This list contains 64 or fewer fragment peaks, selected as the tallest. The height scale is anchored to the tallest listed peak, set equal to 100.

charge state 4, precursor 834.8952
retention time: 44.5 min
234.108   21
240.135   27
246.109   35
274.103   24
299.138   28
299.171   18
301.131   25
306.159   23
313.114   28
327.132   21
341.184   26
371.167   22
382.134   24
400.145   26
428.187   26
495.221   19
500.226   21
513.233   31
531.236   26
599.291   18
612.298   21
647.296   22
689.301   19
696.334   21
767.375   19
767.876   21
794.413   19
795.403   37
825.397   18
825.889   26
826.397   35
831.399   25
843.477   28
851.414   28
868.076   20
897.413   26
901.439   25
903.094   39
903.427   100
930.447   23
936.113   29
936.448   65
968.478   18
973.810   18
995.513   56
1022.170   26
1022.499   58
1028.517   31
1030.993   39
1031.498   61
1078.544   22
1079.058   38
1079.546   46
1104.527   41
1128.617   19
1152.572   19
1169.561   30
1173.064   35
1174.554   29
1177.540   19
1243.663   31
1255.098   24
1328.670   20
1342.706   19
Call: GDTGSLVAQYHFGQAGVDSLRPYVEGGFGHQS
P(correct): 0.90
Lower-ranked matches: none found
PTMs: none
Formula: C147H214N42O48
Monoisotopic mass: 3335.5596 Da
Backbone bonds with an ion: 12 of 31
Observed mass: 3335.552 Da
Termini: one end was not made by the enzyme
Order not shown by the fragments: G1-T3, G4-S5, A8-Y10, G13-D18, S19-E25, G26-F28, Q31-S32
Peak annotations: 234.11 (y2), 371.17 (y3), 428.19 (y4), 689.30 (y7), 767.38 (y14 2+), 1030.99 (y20 2+), 1104.53 (y21 2+), 1173.06 (y22 2+), 903.09 (y25 3+), 936.11 (y26 3+), 973.81 (y27 3+), 274.10 (b3), 531.24 (b6), 313.11 (b4-H2O), 400.15 (b5-H2O), 513.23 (b6-H2O), 612.30 (b7-H2O), 246.11 (a3), 299.17 (internal VAQ), 500.23 (internal AQYH), 767.88 (y14 2+ 13C), 903.43 (y25 3+ 13C), 936.45 (y26 3+ 13C), 1031.50 (y20 2+ 13C)

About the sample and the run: Proteins were subjected to digestion with trypsin. Note that the instrument was Q Exactive.